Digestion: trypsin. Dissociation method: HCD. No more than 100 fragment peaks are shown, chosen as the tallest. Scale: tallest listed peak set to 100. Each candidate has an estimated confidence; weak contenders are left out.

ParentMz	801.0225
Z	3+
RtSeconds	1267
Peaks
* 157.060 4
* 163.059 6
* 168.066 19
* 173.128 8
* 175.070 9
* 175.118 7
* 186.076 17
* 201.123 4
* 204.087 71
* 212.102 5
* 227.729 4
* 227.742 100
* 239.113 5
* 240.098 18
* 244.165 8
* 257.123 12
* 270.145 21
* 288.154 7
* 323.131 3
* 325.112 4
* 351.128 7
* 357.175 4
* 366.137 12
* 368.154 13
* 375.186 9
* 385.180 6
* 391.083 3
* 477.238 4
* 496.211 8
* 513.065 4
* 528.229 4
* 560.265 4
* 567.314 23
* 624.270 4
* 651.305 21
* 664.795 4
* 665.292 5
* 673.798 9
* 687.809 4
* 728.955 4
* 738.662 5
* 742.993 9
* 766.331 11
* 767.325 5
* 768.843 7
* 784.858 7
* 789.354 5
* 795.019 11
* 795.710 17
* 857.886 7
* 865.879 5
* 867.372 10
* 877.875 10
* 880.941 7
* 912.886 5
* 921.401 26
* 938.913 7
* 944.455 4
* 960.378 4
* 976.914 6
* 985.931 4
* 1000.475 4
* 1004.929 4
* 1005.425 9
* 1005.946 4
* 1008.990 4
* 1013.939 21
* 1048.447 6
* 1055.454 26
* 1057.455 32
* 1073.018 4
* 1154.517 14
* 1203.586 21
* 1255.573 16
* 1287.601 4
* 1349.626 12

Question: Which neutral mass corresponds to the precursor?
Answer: 2400.046 Da, where the mass equals 3 times (m/z − 1.00728).

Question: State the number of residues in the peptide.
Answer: The peptide has 24 residues.

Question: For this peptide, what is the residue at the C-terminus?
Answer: Arginine, R.

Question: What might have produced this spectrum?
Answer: SSLSGQSSMSGHTVSTTDSSTSNR
Assignment confidence: firm, 99%
Also possible: none

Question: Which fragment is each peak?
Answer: 157.060 b2-H2O, 175.070 b2, 175.118 y1, 270.145 b3-H2O, 288.154 b3, 357.175 b4-H2O, 375.186 b4, 477.238 y4, 528.229 y10++, 560.265 b6, 624.270 b13++, 651.305 y6, 664.795 b14-H2O++, 665.292 b14-NH3++, 673.798 b14++, 687.809 y13-H2O++, 742.993 y22+++, 766.331 y7, 768.843 y15++, 795.019 p-H2O+++, 867.372 y8, 877.875 y17++, 912.886 y18-NH3++, 921.401 y18++, 976.914 y19-NH3++, 1004.929 b21-NH3++, 1005.425 y20-NH3++, 1013.939 y20++, 1048.447 b22-NH3++, 1055.454 y10, 1057.455 y21++, 1154.517 y11, 1255.573 y12